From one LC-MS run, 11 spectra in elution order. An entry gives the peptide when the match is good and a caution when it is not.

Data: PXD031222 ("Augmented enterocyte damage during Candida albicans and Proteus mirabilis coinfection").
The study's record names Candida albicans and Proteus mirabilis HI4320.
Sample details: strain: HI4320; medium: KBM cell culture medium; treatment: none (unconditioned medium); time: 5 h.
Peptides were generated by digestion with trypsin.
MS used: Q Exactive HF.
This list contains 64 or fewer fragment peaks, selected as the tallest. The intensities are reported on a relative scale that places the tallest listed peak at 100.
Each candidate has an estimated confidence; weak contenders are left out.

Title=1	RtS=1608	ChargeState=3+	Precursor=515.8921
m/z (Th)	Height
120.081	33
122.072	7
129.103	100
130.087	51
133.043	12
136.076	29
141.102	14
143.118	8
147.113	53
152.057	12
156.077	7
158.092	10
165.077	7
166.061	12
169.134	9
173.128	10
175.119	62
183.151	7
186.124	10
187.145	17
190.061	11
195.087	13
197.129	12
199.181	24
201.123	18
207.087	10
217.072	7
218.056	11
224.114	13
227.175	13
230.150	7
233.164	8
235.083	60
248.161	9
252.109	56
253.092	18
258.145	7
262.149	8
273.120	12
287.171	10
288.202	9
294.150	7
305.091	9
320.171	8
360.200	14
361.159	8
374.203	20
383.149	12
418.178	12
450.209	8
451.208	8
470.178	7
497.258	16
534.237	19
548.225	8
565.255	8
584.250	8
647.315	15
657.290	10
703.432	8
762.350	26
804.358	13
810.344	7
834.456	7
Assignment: NHMSLHDLC[Carbamidomethyl]SGM[Oxidation]K - confident, 99%
Mods: carbamidomethylation on C9 and oxidation on M12 | Elemental formula: C61H100N20O21S3 | Share of listed intensity explained: 47% | Backbone bonds with an ion: 6 of 12
Annotation: 147.113 (y(1)), 294.150 (y(2)), 252.109 (b(2)), 383.149 (b(3)), 470.178 (b(4)), 418.178 (b(7) 2+), 129.103 (y(1)-H2O), 130.087 (y(1)-NH3), 230.150 (y(2)-CH4SO), 287.171 (y(3)-CH4SO), 374.203 (y(4)-CH4SO), 534.237 (y(5)-CH4SO), 647.315 (y(6)-CH4SO), 762.350 (y(7)-CH4SO), 235.083 (b(2)-NH3), 565.255 (b(5)-H2O), 224.114 (a(2)), 305.091 (int C[Carbamidomethyl]SG), 133.043 (imm(C(cam)))

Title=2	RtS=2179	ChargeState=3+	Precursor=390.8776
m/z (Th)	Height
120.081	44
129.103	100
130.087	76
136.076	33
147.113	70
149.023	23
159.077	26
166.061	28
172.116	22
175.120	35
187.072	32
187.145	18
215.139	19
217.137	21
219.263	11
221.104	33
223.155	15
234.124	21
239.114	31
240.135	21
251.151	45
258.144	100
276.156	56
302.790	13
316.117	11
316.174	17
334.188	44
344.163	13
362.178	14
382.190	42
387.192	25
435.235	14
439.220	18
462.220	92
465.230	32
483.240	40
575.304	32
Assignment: MIHTLLGEEK - confident, 99%
Mods: none | Elemental formula: C51H87N13O16S | Share of listed intensity explained: 71% | Backbone bonds with an ion: 6 of 9
Annotation: 147.113 (y(1)), 276.156 (y(2)), 462.220 (y(4)), 575.304 (y(5)), 382.190 (b(3)), 483.240 (b(4)), 129.103 (y(1)-H2O), 130.087 (y(1)-NH3), 258.144 (y(2)-H2O), 387.192 (y(3)-H2O), 465.230 (b(4)-H2O), 217.137 (a(2)), 159.077 (int GE-CO), 187.072 (int GE), 187.145 (int TL-CO), 215.139 (int TL), 221.104 (int HT-H2O), 223.155 (int IH-CO), 239.114 (int HT), 251.151 (int IH), 316.117 (int GEE)

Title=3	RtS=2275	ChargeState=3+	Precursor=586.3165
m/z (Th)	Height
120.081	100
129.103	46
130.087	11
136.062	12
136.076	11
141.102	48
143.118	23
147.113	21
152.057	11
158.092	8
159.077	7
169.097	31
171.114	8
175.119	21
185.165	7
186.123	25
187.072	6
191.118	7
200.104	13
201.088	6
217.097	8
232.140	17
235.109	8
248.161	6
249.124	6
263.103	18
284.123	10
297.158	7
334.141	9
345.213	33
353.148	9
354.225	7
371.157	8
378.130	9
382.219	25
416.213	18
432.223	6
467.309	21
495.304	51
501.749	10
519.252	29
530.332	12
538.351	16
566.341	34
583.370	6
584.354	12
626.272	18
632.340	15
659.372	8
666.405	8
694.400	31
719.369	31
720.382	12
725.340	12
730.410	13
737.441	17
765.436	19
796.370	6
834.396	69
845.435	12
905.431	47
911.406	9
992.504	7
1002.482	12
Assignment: RGPAIAQAFDAEGKPTK - confident, 99%
Mods: none | Elemental formula: C77H125N23O24 | Share of listed intensity explained: 42% | Backbone bonds with an ion: 12 of 16
Annotation: 147.113 (y(1)), 248.161 (y(2)), 345.213 (y(3)), 530.332 (y(5)), 659.372 (y(6)), 730.410 (y(7)), 845.435 (y(8)), 992.504 (y(9)), 382.219 (b(4)), 495.304 (b(5)), 566.341 (b(6)), 694.400 (b(7)), 765.436 (b(8)), 129.103 (y(1)-H2O), 130.087 (y(1)-NH3), 354.225 (a(4)), 467.309 (a(5)), 666.405 (a(7)), 737.441 (a(8)), 334.141 (int AFD), 120.081 (imm(F))

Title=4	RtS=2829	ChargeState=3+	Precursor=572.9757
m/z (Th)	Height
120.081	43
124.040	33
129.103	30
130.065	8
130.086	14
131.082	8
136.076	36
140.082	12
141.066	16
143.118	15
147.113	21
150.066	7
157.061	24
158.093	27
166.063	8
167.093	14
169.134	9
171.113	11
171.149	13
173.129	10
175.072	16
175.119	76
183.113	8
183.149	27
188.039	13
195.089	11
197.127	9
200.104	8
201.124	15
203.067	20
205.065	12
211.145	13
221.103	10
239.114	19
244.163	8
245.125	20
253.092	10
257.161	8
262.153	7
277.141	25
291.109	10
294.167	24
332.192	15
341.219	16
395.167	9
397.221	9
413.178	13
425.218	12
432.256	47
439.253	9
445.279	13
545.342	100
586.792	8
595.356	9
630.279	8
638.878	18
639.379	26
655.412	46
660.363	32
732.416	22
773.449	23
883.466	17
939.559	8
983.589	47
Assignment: SDTHHRPILDIGLSR - confident, 99%
Mods: none | Elemental formula: C73H121N25O23 | Share of listed intensity explained: 39% | Backbone bonds with an ion: 9 of 14
Annotation: 175.119 (y(1)), 262.153 (y(2)), 432.256 (y(4)), 545.342 (y(5)), 660.363 (y(6)), 773.449 (y(7)), 983.589 (y(9)), 638.878 (y(11) 2+), 203.067 (b(2)), 586.792 (b(10) 2+), 158.093 (y(1)-NH3), 245.125 (y(2)-NH3), 175.072 (a(2)), 439.253 (int PILD), 639.379 (y(11) 2+ 13C)

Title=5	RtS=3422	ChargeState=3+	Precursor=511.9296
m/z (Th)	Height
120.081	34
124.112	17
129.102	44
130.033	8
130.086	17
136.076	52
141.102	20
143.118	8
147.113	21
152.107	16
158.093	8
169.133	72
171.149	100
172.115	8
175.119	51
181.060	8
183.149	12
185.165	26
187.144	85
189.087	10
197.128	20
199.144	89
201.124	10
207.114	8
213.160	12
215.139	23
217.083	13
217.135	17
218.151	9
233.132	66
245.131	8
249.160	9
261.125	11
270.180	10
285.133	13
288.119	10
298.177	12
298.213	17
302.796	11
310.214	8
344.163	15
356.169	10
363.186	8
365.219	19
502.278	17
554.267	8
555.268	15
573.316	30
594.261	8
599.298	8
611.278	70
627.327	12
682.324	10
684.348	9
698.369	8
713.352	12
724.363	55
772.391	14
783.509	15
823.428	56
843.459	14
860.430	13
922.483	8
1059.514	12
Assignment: M[Oxidation]ITITDAAQAHFAK - confident, 99%
Mods: oxidation on M1 | Elemental formula: C67H108N18O21S | Share of listed intensity explained: 26% | Backbone bonds with an ion: 8 of 13
Annotation: 147.113 (y(1)), 218.151 (y(2)), 365.219 (y(3)), 502.278 (y(4)), 573.316 (y(5)), 843.459 (y(8)), 1059.514 (y(10)), 261.125 (b(2)), 129.102 (y(1)-H2O), 130.086 (y(1)-NH3), 201.124 (y(2)-NH3), 684.348 (y(6)-NH3), 197.128 (b(2)-CH4SO), 298.177 (b(3)-CH4SO), 344.163 (b(3)-H2O), 698.369 (b(7)-CH4SO), 233.132 (a(2)), 120.081 (imm(F))
Probably co-isolated: VVVIGYTDR, charge 2, m/z 511.29; its peaks: 175.119 (y(1)), 199.144 (b(2)), 298.213 (b(3)), 611.278 (y(5)), 724.363 (y(6)), 823.428 (y(7))

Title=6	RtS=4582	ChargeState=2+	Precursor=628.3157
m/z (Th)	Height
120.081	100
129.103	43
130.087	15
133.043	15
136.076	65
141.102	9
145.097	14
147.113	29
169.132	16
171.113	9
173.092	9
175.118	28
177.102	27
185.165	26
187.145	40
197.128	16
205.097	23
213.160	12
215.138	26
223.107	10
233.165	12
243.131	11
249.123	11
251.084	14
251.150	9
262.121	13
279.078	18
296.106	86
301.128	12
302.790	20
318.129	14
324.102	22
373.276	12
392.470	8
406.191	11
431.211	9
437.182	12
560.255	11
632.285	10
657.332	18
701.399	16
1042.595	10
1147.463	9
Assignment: C[Carbamidomethyl]YLETTDILK - probable, 90%
Mods: carbamidomethylation on C1 | Elemental formula: C55H90N12O19S | Share of listed intensity explained: 36% | Backbone bonds with an ion: 4 of 9
Annotation: 147.113 (y(1)), 373.276 (y(3)), 324.102 (b(2)), 437.182 (b(3)), 129.103 (y(1)-H2O), 130.087 (y(1)-NH3), 133.043 (a(1)), 296.106 (a(2)), 318.129 (int TTD), 431.211 (int TTDI), 136.076 (imm(Y))

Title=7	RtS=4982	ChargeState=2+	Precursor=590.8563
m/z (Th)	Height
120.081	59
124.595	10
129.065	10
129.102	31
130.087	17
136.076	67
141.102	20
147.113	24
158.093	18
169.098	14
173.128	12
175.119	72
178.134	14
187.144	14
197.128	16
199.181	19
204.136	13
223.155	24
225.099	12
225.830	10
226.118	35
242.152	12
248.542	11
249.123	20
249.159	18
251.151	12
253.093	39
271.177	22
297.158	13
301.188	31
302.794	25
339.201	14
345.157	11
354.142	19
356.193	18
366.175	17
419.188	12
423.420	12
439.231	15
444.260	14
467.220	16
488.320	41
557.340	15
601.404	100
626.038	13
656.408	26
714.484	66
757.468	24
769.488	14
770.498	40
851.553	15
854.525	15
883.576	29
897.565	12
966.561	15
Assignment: LTDHLISLLR - confident, 99%
Mods: none | Elemental formula: C53H93N15O15 | Share of listed intensity explained: 35% | Backbone bonds with an ion: 6 of 9
Annotation: 175.119 (y(1)), 488.320 (y(4)), 601.404 (y(5)), 714.484 (y(6)), 851.553 (y(7)), 966.561 (y(8)), 467.220 (b(4)), 158.093 (y(1)-NH3), 271.177 (y(2)-NH3), 197.128 (b(2)-H2O), 187.144 (a(2)), 439.231 (a(4)), 354.142 (int TDH), 366.175 (int DHL)
Probably co-isolated: APQILVLAPTR, charge 2, m/z 589.87; its peaks: 169.098 (b(2)), 297.158 (b(3)), 444.260 (y(4)), 557.340 (y(5)), 656.408 (y(6)), 769.488 (y(7))

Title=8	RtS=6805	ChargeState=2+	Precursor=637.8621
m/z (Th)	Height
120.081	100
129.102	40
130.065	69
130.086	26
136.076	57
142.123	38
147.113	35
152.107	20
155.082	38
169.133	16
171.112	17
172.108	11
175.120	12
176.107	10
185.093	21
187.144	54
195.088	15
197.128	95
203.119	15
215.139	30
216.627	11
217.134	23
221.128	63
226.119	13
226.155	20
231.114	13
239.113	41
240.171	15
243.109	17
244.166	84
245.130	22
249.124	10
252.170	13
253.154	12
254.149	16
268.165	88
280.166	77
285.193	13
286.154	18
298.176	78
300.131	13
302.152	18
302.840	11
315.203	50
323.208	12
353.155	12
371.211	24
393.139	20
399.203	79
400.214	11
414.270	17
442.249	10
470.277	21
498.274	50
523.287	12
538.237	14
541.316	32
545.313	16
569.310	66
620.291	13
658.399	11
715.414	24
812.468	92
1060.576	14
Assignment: LTTFPGLMVAPK - confident, 99%
Mods: none | Elemental formula: C60H99N13O15S | Share of listed intensity explained: 54% | Backbone bonds with an ion: 9 of 11
Annotation: 147.113 (y(1)), 244.166 (y(2)), 315.203 (y(3)), 414.270 (y(4)), 545.313 (y(5)), 658.399 (y(6)), 715.414 (y(7)), 812.468 (y(8)), 1060.576 (y(10)), 215.139 (b(2)), 129.102 (y(1)-H2O), 130.086 (y(1)-NH3), 226.155 (y(2)-H2O), 197.128 (b(2)-H2O), 298.176 (b(3)-H2O), 187.144 (a(2)), 268.165 (int PGL), 302.152 (int FPG), 399.203 (int PGLM), 498.274 (int PGLMV), 569.310 (int PGLMVA), 120.081 (imm(F))

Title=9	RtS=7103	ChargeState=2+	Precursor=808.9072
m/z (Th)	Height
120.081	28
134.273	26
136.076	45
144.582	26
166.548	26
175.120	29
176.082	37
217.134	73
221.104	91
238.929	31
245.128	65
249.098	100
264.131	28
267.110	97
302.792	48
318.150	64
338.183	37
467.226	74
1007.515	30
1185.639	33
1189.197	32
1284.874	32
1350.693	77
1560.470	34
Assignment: EHPFVQALIDEYR - probable, 90%
Mods: none | Elemental formula: C74H109N19O22 | Share of listed intensity explained: 56% | Backbone bonds with an ion: 5 of 12
Annotation: 175.120 (y(1)), 338.183 (y(2)), 467.226 (y(3)), 1007.515 (y(8)), 1350.693 (y(11)), 267.110 (b(2)), 249.098 (b(2)-H2O), 217.134 (int PF-CO), 245.128 (int PF), 120.081 (imm(F)), 136.076 (imm(Y))

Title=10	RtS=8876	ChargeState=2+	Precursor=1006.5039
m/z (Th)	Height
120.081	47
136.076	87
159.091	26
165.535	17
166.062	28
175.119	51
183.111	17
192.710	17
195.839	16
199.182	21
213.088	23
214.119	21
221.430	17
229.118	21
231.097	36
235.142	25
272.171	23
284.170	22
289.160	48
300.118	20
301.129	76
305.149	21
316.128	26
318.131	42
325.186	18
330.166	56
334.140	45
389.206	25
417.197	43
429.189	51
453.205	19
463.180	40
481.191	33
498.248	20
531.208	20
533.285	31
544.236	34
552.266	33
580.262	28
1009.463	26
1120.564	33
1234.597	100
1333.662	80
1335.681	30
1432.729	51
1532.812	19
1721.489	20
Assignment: YSTEVVVNIGGTMQMLGGR - probable, 90%
Mods: none | Elemental formula: C85H142N24O28S2 | Share of listed intensity explained: 58% | Backbone bonds with an ion: 8 of 18
Annotation: 175.119 (y(1)), 289.160 (y(3)), 533.285 (y(5)), 1120.564 (y(11)), 1234.597 (y(12)), 1333.662 (y(13)), 1432.729 (y(14)), 481.191 (b(4)), 580.262 (b(5)), 552.266 (y(11)-NH3 2+), 334.140 (b(3)-H2O), 463.180 (b(4)-H2O), 213.088 (int TE-H2O), 214.119 (int VN), 229.118 (int EV), 231.097 (int TE), 300.118 (int STE-H2O), 318.131 (int STE), 330.166 (int TEV), 417.197 (int STEV), 136.076 (imm(Y))

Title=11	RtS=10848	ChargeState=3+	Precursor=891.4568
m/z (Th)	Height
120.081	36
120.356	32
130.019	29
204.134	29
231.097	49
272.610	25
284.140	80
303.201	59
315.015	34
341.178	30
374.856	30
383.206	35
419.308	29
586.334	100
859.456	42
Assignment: LNDELTNSIASVTEAAAIAAMPWVGK - possible, 60%
Annotation: 204.134 (y(2)), 303.201 (y(3)), 586.334 (y(5)), 859.456 (y(8)), 383.206 (int PWV)